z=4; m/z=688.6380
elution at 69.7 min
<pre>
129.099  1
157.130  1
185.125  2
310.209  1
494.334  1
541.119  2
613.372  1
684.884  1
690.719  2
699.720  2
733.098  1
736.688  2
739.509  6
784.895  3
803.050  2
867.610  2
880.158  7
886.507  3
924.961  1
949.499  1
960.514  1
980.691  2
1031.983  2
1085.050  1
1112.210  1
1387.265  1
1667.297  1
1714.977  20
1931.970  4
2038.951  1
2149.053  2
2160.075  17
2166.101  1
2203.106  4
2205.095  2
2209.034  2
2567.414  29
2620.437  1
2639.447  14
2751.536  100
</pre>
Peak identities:
* 739.509 = y7
* 867.610 = y8
* 980.691 = y9
* 2567.414 = y24
* 880.158 = y25^3
* 2620.437 = y25-H2O
* 2751.536 = precursor
Assignment: IASEDGIHSANFTDSIILKPVIIAVK
Estimated probability: 0.60
Alternatives: something else (confidence 0.40)

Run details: Species sampled: Cuniculiplasma divulgatum. Sample details: strain: S5 (JCM 30642T); material: cells; medium: modified DSMZ medium 88. Digested with trypsin.